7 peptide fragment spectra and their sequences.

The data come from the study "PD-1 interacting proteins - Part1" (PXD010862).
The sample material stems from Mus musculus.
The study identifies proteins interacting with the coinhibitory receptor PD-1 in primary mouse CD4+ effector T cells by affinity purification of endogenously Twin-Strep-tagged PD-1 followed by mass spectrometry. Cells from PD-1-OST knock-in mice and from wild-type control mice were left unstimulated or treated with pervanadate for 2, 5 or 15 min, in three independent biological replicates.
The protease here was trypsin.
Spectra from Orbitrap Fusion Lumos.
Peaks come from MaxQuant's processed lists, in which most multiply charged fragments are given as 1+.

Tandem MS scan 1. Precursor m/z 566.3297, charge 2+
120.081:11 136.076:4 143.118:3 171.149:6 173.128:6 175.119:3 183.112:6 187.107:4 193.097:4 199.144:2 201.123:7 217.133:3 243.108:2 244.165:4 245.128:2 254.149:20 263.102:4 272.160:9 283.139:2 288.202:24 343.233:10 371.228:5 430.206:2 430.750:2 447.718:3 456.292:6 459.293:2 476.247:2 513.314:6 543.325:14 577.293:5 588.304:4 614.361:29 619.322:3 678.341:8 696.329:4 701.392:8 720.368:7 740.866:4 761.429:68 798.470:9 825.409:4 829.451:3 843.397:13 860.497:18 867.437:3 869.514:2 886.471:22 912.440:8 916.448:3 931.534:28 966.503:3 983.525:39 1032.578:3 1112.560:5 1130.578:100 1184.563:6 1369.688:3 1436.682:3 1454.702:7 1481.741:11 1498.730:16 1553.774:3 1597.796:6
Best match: VTAVFASPALR 99%
Backbone bonds with an ion: 9 of 10
Marked peaks: immonium F (120.081), a2 (173.128), y1 (175.119), b2-H2O (183.112), b2 (201.123), a3 (244.165), b3-H2O (254.149), b3 (272.160), y2 (288.202), a4 (343.233), b4 (371.228), y8^2 (430.750), y4 (456.292), y5 (543.325), y6 (614.361), y7 (761.429), y8 (860.497), y9 (931.534), y10 (1032.578)

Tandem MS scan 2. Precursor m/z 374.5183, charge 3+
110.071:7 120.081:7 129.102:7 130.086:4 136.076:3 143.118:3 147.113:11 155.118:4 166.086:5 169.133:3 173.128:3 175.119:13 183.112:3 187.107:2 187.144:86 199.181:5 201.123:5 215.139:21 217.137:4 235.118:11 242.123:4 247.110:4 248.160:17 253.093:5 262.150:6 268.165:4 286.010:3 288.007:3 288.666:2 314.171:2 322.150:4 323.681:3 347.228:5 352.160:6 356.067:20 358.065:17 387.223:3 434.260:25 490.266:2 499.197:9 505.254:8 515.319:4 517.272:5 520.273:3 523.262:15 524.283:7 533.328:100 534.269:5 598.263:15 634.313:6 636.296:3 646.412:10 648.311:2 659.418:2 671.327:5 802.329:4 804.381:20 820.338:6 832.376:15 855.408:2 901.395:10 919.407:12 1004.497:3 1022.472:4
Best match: VM(ox)VHDPHSLA 90%
Backbone bonds with an ion: 6 of 9
Marked peaks: immonium H (110.071), b2-CH4SO (183.112), b4^2 (242.123), b2 (247.110), y5 (524.283), b5-CH4SO (534.269), b5 (598.263), a7 (804.381), b7 (832.376), b8-CH4SO (855.408), b8-H2O (901.395), b8 (919.407), y9 (1022.472)

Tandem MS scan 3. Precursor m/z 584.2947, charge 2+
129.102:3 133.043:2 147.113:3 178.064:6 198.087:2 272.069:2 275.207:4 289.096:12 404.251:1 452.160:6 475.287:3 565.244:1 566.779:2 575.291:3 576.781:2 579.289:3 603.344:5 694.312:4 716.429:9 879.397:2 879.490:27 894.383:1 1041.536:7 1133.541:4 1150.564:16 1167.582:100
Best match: C(cam)QYLQAEKK 99%
Backbone bonds with an ion: 7 of 8
Marked peaks: y1-H2O (129.102), a1 (133.043), y1 (147.113), b2-NH3 (272.069), y2 (275.207), b2 (289.096), y3 (404.251), b3 (452.160), y4 (475.287), b4 (565.244), prec-H2O^2 (575.291), y5 (603.344), y6 (716.429), y7 (879.490), prec (1167.582)

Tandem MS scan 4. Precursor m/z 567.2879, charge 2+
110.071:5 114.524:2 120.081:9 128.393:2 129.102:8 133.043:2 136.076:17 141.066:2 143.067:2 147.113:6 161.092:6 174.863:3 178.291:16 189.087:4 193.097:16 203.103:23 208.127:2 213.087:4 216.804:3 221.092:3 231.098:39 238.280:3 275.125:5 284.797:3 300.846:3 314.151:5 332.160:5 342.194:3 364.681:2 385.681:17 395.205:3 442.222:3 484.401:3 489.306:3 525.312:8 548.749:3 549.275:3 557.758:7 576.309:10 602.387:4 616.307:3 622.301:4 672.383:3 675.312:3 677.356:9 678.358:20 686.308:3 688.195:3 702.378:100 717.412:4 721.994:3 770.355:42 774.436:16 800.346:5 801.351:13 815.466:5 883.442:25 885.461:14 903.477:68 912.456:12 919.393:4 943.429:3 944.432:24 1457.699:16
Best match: TEEGDLLQTK 99%
Backbone bonds with an ion: 6 of 9
Marked peaks: y1-H2O (129.102), y1 (147.113), a2 (203.103), b2-H2O (213.087), b2 (231.098), y4 (489.306), y5 (602.387), y6 (717.412), y7 (774.436), y8-H2O (885.461), y8 (903.477)

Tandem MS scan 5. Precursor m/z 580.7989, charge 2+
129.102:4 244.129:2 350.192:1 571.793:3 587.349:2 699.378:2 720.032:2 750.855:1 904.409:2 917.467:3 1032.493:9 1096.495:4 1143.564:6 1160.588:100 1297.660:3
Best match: KDNSETPLTR 90%
Backbone bonds with an ion: 3 of 9
Marked peaks: b2 (244.129), y6-NH3^2 (350.192), prec-H2O^2 (571.793), y5 (587.349), y6-NH3 (699.378), y8 (917.467), y9 (1032.493), prec (1160.588)

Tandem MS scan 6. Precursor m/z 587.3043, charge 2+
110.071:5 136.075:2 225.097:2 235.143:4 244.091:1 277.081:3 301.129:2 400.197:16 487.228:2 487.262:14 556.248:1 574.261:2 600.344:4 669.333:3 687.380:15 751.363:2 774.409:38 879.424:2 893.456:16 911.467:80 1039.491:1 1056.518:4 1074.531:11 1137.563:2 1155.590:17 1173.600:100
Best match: VYHSSLPASGR 99%
Backbone bonds with an ion: 6 of 10
Marked peaks: immonium H (110.071), immonium Y (136.075), HS internal (225.097), a2 (235.143), YH internal (301.129), b3 (400.197), b4 (487.228), y5 (487.262), b5-H2O (556.248), b5 (574.261), y6 (600.344), b6-H2O (669.333), y7 (687.380), y8 (774.409), y9-H2O (893.456), y9 (911.467), y10-H2O (1056.518), y10 (1074.531), prec (1173.600)

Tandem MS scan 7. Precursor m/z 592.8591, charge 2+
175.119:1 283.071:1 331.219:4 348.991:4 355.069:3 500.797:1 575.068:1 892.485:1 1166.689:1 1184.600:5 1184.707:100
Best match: AIITALGVDRR 90%
Backbone bonds with an ion: 3 of 10
Marked peaks: y1 (175.119), y2 (331.219), y9^2 (500.797), prec (1184.707)